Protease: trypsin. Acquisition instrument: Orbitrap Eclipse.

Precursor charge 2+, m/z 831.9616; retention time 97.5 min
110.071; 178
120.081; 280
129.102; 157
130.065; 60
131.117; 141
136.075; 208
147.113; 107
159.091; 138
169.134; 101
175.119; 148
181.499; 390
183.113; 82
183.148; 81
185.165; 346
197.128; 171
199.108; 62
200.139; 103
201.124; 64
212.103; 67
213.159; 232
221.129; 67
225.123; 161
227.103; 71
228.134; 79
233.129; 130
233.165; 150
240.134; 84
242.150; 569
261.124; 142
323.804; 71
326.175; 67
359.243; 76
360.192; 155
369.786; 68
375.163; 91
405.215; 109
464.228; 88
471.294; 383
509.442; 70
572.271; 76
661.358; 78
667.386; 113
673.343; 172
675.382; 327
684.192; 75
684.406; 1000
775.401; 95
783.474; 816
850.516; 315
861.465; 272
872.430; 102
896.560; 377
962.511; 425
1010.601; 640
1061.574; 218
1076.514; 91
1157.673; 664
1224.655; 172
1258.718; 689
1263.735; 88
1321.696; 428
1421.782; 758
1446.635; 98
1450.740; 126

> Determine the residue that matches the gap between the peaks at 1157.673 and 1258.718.
A residue mass of 101.048, that of threonine (T), matches the observed gap of 101.045.

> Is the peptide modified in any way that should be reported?
No reportable modification.

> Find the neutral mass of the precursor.
1661.909 Da, i.e. (m/z − 1.00728) × 2.

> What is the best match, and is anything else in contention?
1. LQYTFNIVPVELAR - 99%

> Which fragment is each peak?
Imm-F = 120.081 | Imm-Y = 136.075 | int VP-CO = 169.134 | y1+ = 175.119 | int IV-CO = 185.165 | int VP = 197.128 | int NI-CO = 200.139 | int IV = 213.159 | b2-NH3+ = 225.123 | int NI = 228.134 | b2+ = 242.150 | int PVE = 326.175 | y3+ = 359.243 | b3+ = 405.215 | y6-NH3+ = 667.386 | y6+ = 684.406 | y7+ = 783.474 | y8+ = 896.560 | y9+ = 1010.601 | y10+ = 1157.673 | y11+ = 1258.718 | y12+ = 1421.782

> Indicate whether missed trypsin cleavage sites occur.
Zero.

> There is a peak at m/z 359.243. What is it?
Ion: y3+. m/z: 359.243. Corresponds to the last 3 residues (LAR), charge 1+.

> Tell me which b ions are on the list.
b2 and b3.

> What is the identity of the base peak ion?
That peak, m/z 684.406, is y6+: the last 6 residues (PVELAR), charge 1+.